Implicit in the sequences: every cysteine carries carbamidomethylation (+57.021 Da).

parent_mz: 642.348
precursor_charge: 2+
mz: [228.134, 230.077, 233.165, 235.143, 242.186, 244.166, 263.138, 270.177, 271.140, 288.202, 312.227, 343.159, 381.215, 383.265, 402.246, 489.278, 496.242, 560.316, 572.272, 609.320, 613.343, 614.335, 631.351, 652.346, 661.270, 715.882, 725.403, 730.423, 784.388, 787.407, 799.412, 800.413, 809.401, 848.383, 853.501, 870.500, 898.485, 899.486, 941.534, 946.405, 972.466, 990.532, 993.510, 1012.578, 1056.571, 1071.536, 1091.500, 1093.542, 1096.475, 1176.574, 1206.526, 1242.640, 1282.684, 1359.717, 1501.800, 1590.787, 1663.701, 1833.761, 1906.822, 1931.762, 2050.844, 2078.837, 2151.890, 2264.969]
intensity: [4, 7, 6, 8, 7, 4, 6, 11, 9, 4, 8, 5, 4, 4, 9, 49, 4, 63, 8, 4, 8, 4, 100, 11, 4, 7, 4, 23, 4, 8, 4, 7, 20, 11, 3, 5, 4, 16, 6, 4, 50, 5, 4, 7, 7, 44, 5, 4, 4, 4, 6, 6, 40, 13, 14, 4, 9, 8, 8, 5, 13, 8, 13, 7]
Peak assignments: 381.215: y3 | 496.242: y4 | 609.320: y5 | 809.401: y7 | 972.466: y8 | 1071.536: y9 | 312.227: b3
Interpretation: VLVYEALDYAK 0.99
Calculated mass: 1282.6809 Da
Share of listed intensity explained: 17%
Source protein: Regulator of microtubule dynamics protein 1 (Rmdn1, Q9DCV4)
Protein positions: 136-146
Species: Mus musculus

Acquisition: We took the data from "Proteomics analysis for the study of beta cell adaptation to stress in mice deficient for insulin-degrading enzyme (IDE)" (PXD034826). organism=Mus musculus. The sample: strain: NOD; material: pancreatic islets. Peptides were produced with trypsin as the protease. Mass spectrometer: timsTOF. Note that fragments of known charge are reported as if singly charged.